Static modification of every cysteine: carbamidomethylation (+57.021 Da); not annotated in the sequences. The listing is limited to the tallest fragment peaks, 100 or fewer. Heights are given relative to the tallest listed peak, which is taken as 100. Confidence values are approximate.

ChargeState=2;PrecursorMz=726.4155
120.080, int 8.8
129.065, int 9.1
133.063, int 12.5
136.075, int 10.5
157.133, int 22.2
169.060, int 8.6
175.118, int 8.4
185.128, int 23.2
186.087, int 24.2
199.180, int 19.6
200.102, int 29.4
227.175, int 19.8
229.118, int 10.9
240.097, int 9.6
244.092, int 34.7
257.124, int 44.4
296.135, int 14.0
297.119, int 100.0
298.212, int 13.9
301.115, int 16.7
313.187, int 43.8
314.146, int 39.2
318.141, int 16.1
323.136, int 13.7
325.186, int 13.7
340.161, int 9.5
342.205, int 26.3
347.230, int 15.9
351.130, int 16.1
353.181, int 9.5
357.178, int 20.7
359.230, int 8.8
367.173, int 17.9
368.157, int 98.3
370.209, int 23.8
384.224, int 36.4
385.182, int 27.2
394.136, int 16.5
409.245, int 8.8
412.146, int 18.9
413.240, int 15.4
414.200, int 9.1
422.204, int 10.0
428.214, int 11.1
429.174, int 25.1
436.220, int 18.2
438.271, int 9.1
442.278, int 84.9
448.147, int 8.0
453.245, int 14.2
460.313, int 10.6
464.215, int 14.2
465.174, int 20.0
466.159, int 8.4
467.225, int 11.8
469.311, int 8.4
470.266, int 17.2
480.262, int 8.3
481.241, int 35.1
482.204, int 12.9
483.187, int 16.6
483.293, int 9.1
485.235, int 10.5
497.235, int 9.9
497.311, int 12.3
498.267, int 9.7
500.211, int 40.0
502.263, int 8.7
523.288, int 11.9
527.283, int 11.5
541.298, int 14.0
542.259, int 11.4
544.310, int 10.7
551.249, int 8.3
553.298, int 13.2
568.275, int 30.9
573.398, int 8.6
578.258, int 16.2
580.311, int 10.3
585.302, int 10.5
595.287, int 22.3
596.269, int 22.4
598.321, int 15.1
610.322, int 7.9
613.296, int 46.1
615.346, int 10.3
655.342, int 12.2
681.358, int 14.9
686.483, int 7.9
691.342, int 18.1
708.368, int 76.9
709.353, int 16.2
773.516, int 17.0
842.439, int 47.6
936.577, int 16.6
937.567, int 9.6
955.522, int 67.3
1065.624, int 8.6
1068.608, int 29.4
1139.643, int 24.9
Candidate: LAQAILDGIDPAVR [99%]
Molecular formula: C64H110N18O20 | Mass error: +1.4 ppm | Bonds covered: 7 of 13 | Organism: Mycobacterium tuberculosis | Precursor neutral mass: 1450.816 Da | Order not fixed by the main ion series: L1-A2, D7-D10, P11-V13
Fragment assignments:
| m/z | ion |
|---|---|
| 157.133 | a2 |
| 175.118 | y1 |
| 185.128 | b2 |
| 313.187 | b3 |
| 384.224 | b4 |
| 442.278 | y4 |
| 469.311 | a5 |
| 497.311 | b5 |
| 842.439 | y8 |
| 955.522 | y9 |
| 1068.608 | y10 |
| 1139.643 | y11 |

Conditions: Organism(s): Mycobacterium tuberculosis H37Rv. The protease used was trypsin. The instrument used was Orbitrap Eclipse.